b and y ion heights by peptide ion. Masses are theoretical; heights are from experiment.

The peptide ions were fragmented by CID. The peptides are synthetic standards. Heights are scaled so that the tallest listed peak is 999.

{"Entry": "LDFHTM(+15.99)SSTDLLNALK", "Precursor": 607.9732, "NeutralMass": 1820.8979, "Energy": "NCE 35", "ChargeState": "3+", "peaks": {"223.142": [1, "y4++"],"229.118": [84, "b2+"],"257.126": [4, "b4++"],"260.197": [51, "y2+"],"279.684": [11, "y5++"],"307.650": [1, "b5++"],"331.234": [67, "y3+"],"336.226": [35, "y6++"],"376.187": [8, "b3+"],"381.168": [63, "b6++"],"393.740": [65, "y7++"],"424.684": [136, "b7++"],"444.263": [118, "y8++"],"445.277": [596, "y4+"],"468.200": [192, "b8++"],"487.779": [43, "y9++"],"513.246": [92, "b4+"],"518.724": [161, "b9++"],"531.295": [39, "y10++"],"558.361": [999, "y5+"],"576.237": [878, "b10++"],"632.779": [459, "b11++"],"655.337": [68, "y12++"],"671.445": [511, "y6+"],"689.321": [240, "b12++"],"723.867": [41, "y13++"],"746.343": [104, "b13++"],"761.329": [114, "b6+"],"781.861": [324, "b14++"],"786.472": [801, "y7+"],"797.401": [597, "y14++"],"838.403": [296, "b15++"],"848.361": [138, "b7+"],"854.914": [312, "y15++"],"887.520": [594, "y8+"],"935.393": [119, "b8+"],"974.552": [67, "y9+"],"1036.440": [48, "b9+"],"1061.584": [51, "y10+"],"1151.467": [108, "b10+"],"1208.619": [1, "y11+"],"1264.551": [30, "b11+"],"1309.667": [3, "y12+"],"1377.635": [4, "b12+"],"1562.716": [3, "b14+"]}}

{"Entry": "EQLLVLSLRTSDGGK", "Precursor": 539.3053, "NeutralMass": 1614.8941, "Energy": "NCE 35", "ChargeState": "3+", "peaks": {"204.134": [1, "y2+"],"232.111": [1, "y5++"],"258.108": [10, "b2+"],"261.156": [35, "y3+"],"282.635": [1, "y6++"],"360.685": [7, "y7++"],"371.193": [4, "b3+"],"376.183": [3, "y4+"],"417.227": [17, "y8++"],"460.743": [136, "y9++"],"463.215": [5, "y5+"],"484.277": [8, "b4+"],"517.285": [999, "y10++"],"526.827": [3, "b9++"],"564.262": [15, "y6+"],"566.820": [530, "y11++"],"577.351": [5, "b10++"],"583.345": [5, "b5+"],"620.867": [7, "b11++"],"623.362": [223, "y12++"],"678.380": [33, "b12++"],"679.904": [218, "y13++"],"706.891": [3, "b13++"],"720.363": [4, "y7+"],"735.402": [7, "b14++"],"743.933": [5, "y14++"],"783.461": [3, "b7+"],"833.448": [3, "y8+"],"920.480": [1, "y9+"],"1033.564": [1, "y10+"],"1052.646": [1, "b9+"],"1153.694": [1, "b10+"]}}

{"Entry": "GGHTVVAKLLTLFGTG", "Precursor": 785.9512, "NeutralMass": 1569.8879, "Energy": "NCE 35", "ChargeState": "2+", "peaks": {"234.108": [16, "y3+"],"252.109": [14, "b3+"],"353.157": [41, "b4+"],"381.177": [117, "y4+"],"432.259": [7, "b9++"],"452.225": [128, "b5+"],"475.289": [9, "y9++"],"494.261": [78, "y5+"],"510.808": [5, "y10++"],"539.324": [13, "b11++"],"551.294": [143, "b6+"],"595.309": [396, "y6+"],"609.876": [8, "y12++"],"622.331": [134, "b7+"],"660.400": [270, "y13++"],"669.401": [826, "b13++"],"697.911": [142, "b14++"],"708.393": [65, "y7+"],"728.930": [113, "y14++"],"748.435": [999, "b15++"],"750.426": [115, "b8+"],"757.440": [108, "y15++"],"821.477": [33, "y8+"],"863.510": [86, "b9+"],"949.572": [99, "y9+"],"976.594": [688, "b10+"],"1020.609": [178, "y10+"],"1077.641": [180, "b11+"],"1119.677": [251, "y11+"],"1190.726": [437, "b12+"],"1218.746": [68, "y12+"],"1319.793": [34, "y13+"],"1337.794": [31, "b13+"],"1394.815": [12, "b14+"]}}

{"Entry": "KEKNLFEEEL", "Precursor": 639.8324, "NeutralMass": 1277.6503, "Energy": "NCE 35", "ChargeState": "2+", "peaks": {"258.145": [49, "b2+"],"261.145": [75, "y2+"],"307.187": [4, "b5++"],"380.721": [21, "b6++"],"386.240": [87, "b3+"],"390.187": [70, "y3+"],"445.243": [54, "b7++"],"500.283": [125, "b4+"],"509.764": [147, "b8++"],"511.264": [10, "y8++"],"519.230": [83, "y4+"],"574.285": [999, "b9++"],"575.785": [8, "y9++"],"613.367": [396, "b5+"],"666.298": [114, "y5+"],"760.435": [454, "b6+"],"779.382": [43, "y6+"],"889.478": [500, "b7+"],"893.425": [46, "y7+"],"1018.520": [443, "b8+"],"1021.520": [123, "y8+"],"1147.563": [69, "b9+"],"1150.563": [181, "y9+"]}}

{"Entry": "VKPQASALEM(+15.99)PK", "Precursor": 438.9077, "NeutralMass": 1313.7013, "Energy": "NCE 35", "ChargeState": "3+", "peaks": {"147.113": [4, "y1+"],"163.115": [15, "b3++"],"196.104": [3, "y3++"],"227.145": [31, "b4++"],"228.171": [312, "b2+"],"244.166": [45, "y2+"],"260.625": [17, "y4++"],"262.663": [36, "b5++"],"306.179": [254, "b6++"],"317.167": [685, "y5++"],"341.698": [460, "b7++"],"352.686": [278, "y6++"],"391.201": [105, "y3+"],"396.202": [159, "y7++"],"398.240": [418, "b8++"],"431.721": [103, "y8++"],"453.282": [50, "b4+"],"462.761": [21, "b9++"],"520.244": [999, "y4+"],"524.319": [93, "b5+"],"536.279": [178, "b10++"],"544.276": [949, "y10++"],"584.805": [14, "b11++"],"608.324": [226, "y11++"],"611.351": [183, "b6+"],"633.328": [848, "y5+"],"682.388": [304, "b7+"],"704.365": [384, "y6+"],"791.397": [60, "y7+"],"795.472": [14, "b8+"],"862.434": [8, "y8+"],"990.492": [2, "y9+"]}}

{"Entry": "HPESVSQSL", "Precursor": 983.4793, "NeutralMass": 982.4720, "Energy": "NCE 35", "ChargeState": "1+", "peaks": {"347.193": [23, "y3+"],"364.162": [24, "b3+"],"434.225": [54, "y4+"],"451.194": [14, "b4+"],"533.293": [28, "y5+"],"550.262": [105, "b5+"],"620.325": [118, "y6+"],"637.294": [49, "b6+"],"749.368": [396, "y7+"],"765.353": [234, "b7+"],"846.420": [999, "y8+"],"852.385": [223, "b8+"]}}

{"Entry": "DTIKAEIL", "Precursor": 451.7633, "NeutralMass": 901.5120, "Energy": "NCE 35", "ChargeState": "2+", "peaks": {"132.102": [102, "y1+"],"217.082": [50, "b2+"],"245.186": [86, "y2+"],"265.153": [6, "b5++"],"287.184": [44, "y5++"],"329.674": [10, "b6++"],"330.166": [26, "b3+"],"343.726": [19, "y6++"],"374.229": [35, "y3+"],"386.216": [135, "b7++"],"394.250": [37, "y7++"],"445.266": [34, "y4+"],"458.261": [9, "b4+"],"529.298": [18, "b5+"],"573.361": [95, "y5+"],"658.341": [192, "b6+"],"686.445": [132, "y6+"],"771.425": [999, "b7+"],"787.492": [8, "y7+"]}}

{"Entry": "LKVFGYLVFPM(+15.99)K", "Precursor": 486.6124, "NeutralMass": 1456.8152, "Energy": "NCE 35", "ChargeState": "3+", "peaks": {"147.113": [7, "y1+"],"196.104": [8, "y3++"],"242.186": [52, "b2+"],"269.638": [164, "y4++"],"294.148": [5, "y2+"],"319.173": [319, "y5++"],"341.255": [77, "b3+"],"354.708": [45, "b6++"],"375.715": [132, "y6++"],"391.201": [436, "y3+"],"411.250": [579, "b7++"],"457.246": [20, "y7++"],"460.784": [844, "b8++"],"534.318": [154, "b9++"],"538.269": [999, "y4+"],"545.345": [9, "b5+"],"559.291": [7, "y9++"],"582.844": [8, "b10++"],"608.825": [49, "y10++"],"637.338": [664, "y5+"],"656.362": [95, "b11++"],"672.873": [10, "y11++"],"708.408": [204, "b6+"],"750.422": [48, "y6+"],"821.492": [353, "b7+"],"913.485": [1, "y7+"],"920.560": [103, "b8+"],"970.507": [2, "y8+"],"1067.629": [7, "b9+"]}}

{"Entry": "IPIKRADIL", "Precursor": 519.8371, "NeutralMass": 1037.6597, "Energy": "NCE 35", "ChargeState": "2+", "peaks": {"211.144": [32, "b2+"],"245.186": [21, "y2+"],"294.179": [1, "y5++"],"304.716": [1, "b5++"],"324.228": [8, "b3+"],"340.234": [3, "b6++"],"358.227": [4, "y6++"],"360.213": [1, "y3+"],"397.748": [300, "b7++"],"414.769": [39, "y7++"],"431.250": [3, "y4+"],"452.323": [6, "b4+"],"454.290": [150, "b8++"],"463.295": [999, "y8++"],"587.351": [34, "y5+"],"608.424": [7, "b5+"],"679.461": [6, "b6+"],"715.446": [80, "y6+"],"794.488": [62, "b7+"],"828.530": [92, "y7+"],"907.572": [10, "b8+"],"925.583": [46, "y8+"]}}

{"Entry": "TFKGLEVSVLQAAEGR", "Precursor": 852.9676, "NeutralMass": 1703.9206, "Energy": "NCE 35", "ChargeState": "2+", "peaks": {"249.123": [1, "b2+"],"361.183": [25, "y3+"],"377.218": [5, "b3+"],"422.238": [7, "y8++"],"432.220": [31, "y4+"],"434.240": [16, "b4+"],"465.754": [22, "y9++"],"481.271": [10, "b9++"],"503.257": [50, "y5+"],"515.288": [13, "y10++"],"547.324": [113, "b5+"],"631.316": [133, "y6+"],"636.351": [24, "y12++"],"637.361": [15, "b12++"],"664.862": [40, "y13++"],"676.366": [90, "b6+"],"728.910": [402, "y14++"],"737.401": [70, "b14++"],"744.400": [212, "y7+"],"775.435": [176, "b7+"],"802.444": [101, "y15++"],"843.468": [999, "y8+"],"862.467": [17, "b8+"],"930.500": [376, "y9+"],"961.535": [87, "b9+"],"1029.569": [256, "y10+"],"1074.619": [71, "b10+"],"1158.611": [293, "y11+"],"1202.678": [62, "b11+"],"1271.695": [49, "y12+"],"1273.715": [39, "b12+"],"1328.717": [327, "y13+"],"1344.752": [39, "b13+"],"1456.812": [25, "y14+"],"1473.795": [58, "b14+"],"1530.816": [20, "b15+"]}}